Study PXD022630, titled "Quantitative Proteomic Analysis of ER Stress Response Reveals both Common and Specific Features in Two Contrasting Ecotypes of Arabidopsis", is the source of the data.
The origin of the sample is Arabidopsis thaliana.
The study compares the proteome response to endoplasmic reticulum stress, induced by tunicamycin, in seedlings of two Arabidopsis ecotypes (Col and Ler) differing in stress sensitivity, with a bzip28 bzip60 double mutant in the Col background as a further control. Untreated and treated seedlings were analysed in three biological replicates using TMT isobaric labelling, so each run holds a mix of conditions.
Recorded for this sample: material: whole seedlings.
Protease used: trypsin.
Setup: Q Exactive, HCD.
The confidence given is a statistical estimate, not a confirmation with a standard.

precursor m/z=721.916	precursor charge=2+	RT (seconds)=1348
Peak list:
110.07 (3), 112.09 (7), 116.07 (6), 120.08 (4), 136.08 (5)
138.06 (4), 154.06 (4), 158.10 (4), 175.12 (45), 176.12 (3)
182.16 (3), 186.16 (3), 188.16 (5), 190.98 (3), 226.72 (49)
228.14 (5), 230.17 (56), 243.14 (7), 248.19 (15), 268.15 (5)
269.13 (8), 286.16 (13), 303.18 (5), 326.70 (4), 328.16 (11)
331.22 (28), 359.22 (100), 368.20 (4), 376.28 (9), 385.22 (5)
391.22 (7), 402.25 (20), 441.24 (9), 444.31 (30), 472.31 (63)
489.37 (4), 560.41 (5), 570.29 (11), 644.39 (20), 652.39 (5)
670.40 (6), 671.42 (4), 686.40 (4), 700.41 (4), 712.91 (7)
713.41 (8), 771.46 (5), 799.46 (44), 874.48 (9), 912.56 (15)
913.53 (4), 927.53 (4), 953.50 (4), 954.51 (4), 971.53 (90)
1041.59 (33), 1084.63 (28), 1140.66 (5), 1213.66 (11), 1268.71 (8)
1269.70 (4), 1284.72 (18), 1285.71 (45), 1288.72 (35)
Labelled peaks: 175.12 -> y1 +R, 303.18 -> y2 +Q, 402.25 -> y3 +V, 644.39 -> y5 +LE, 874.48 -> y7 +TE, 971.53 -> y8 +P, 1084.63 -> y9 +I, 359.22 -> b1 +[TMT6plex]-E, 472.31 -> b2 +I, 670.40 -> b4 +PT, 799.46 -> b5 +E, 912.56 -> b6 +L, 1041.59 -> b7 +E, 1140.66 -> b8 +V, 1268.71 -> b9 +Q, 158.10 -> y1-NH3, 286.16 -> y2-NH3, 385.22 -> y3-NH3, 954.51 -> y8-NH3, 652.39 -> b4-H2O, 331.22 -> a1, 444.31 -> a2, 771.46 -> a5, 712.91 -> p-H2O^2, 713.41 -> p-NH3^2, 228.14 -> int. VQ, 243.14 -> int. EL, 328.16 -> int. PTE, 441.24 -> int. IPTE, 570.29 -> int. PTELE, 112.09 -> Imm-R-NH3, 230.17 -> tag ion, 176.12 -> y1 isotope, 671.42 -> b4 isotope, 1269.70 -> b9 isotope
Best candidate: [TMT6plex]-EIPTELEVQR (confidence 99%)
Chemical formula: C60[13C]4H108N15[15N]O21 | Explained intensity: 72% | Bonds covered: 9 of 9 | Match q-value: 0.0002 | Measured neutral mass: 1441.817 Da | Order not fixed by the main ion series: none